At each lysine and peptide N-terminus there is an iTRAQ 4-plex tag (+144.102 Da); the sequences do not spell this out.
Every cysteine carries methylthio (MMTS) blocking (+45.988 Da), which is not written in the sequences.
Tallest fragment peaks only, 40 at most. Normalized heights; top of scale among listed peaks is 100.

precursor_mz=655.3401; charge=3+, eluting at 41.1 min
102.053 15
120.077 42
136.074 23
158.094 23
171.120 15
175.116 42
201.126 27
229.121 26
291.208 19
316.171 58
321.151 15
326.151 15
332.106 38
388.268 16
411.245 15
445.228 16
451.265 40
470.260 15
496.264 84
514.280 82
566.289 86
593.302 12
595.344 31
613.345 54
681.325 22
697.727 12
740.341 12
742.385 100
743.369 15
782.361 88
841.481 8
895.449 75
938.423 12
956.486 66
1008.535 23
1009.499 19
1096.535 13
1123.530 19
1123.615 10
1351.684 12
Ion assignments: 175.116 (y1 +R), 451.265 (y3 +LY), 566.289 (y4 +D), 681.325 (y5 +D), 782.361 (y6 +T), 895.449 (y7 +I), 1008.535 (y8 +L), 1351.684 (y11 +EVD), 316.171 (b2 +GN), 514.280 (b4 +PT), 613.345 (b5 +V), 742.385 (b6 +E), 956.486 (b8 +VD), 158.094 (y1-NH3), 321.151 (y2-NH3), 496.264 (b4-H2O), 332.106 (internal TDD), 136.074 (immonium Y)
Plausible peptides:
1) GNPTVEVDLITDDLYR - 0.99
PTMs: only the fixed ones
Elemental formula: C83[13C]3H138N21[15N]O30
Precursor error: -1.8 ppm
Backbone bonds with an ion: 11 of 15
Source protein: phosphopyruvate hydratase (COLO4_08659, A0A1R3KEY6)
Organism: Corchorus olitorius
Observed mass: 1962.998 Da

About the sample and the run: organism=Corchorus olitorius. Recorded for this sample: run type: fraction series; material: seedling extracellular matrix; extract: CaCl2-extracted cell wall proteins; itraq mix: uninfected control (114), Macrophomina phaseolina infected 24 h (115), 48 h (116), 96 h (117); fraction: SCX fraction 2. Peptides were generated by digestion with trypsin. Acquisition instrument: TripleTOF 6600.